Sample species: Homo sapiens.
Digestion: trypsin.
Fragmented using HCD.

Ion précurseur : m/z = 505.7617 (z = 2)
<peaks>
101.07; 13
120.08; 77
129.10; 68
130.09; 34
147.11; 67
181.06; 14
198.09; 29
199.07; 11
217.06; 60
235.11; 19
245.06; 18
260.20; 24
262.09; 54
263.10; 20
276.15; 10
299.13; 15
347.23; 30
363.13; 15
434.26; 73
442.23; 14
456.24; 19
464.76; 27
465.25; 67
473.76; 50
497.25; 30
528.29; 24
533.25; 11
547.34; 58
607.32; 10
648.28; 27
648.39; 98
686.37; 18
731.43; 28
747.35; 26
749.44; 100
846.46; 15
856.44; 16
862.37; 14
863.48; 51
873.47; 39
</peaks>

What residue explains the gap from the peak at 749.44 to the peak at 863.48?
The gap equals 114.04 and corresponds to asparagine (N), which has a residue mass of 114.04.

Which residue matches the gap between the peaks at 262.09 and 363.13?
The difference is 101.04, which corresponds to threonine (T), residue mass 101.05.

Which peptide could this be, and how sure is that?
1. M(ox)NTTLSSLK | firm

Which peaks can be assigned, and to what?
749.44 y7, 648.39 y6, 434.26 y4, 129.10 y1-H2O, 147.11 y1, 547.34 y5, 262.09 b2, 863.48 y8, 473.76 parent-CH4SO^2, 130.09 y1-NH3, 497.25 parent-NH3^2, 347.23 y3, 198.09 b2-CH4SO, 731.43 y7-H2O, 260.20 y2, 245.06 b2-NH3, 846.46 y8-NH3, 363.13 b3, 299.13 b3-CH4SO

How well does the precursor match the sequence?
Compared with the calculated m/z (505.7630), the error amounts to -2.5 ppm.